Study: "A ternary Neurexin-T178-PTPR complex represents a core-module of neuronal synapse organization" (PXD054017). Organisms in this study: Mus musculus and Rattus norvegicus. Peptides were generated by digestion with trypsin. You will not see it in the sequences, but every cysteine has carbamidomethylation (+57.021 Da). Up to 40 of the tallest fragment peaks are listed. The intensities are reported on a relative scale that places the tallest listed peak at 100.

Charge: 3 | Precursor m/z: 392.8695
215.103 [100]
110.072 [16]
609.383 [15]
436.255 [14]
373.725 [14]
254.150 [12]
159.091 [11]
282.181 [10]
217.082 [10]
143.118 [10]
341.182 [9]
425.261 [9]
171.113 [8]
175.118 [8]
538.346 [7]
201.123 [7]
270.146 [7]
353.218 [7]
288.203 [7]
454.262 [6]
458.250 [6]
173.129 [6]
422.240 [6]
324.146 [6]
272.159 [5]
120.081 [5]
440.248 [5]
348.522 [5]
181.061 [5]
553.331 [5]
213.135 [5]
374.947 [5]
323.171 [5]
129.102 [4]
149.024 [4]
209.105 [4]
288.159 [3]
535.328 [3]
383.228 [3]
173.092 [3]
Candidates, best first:
1) DEWHALHLR [very strong, 99%]
Formula: C53H77N17O14
Calculated monoisotopic mass: 1175.5836 Da
Precursor mass error: +2.6 ppm
Intensity explained: 28%
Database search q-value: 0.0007
Organism: Mus musculus
Measured neutral mass: 1175.587 Da
Specificity: one end was not made by the enzyme
Residues whose order the peaks leave open: D1-W3
Fragment matches: 175.118: y1; 288.203: y2; 425.261: y3; 213.135: y3^2; 538.346: y4; 609.383: y5; 373.725: y6^2; 458.250: y7-NH3^2; 217.082: a2; 110.072: Imm-H; 159.091: Imm-W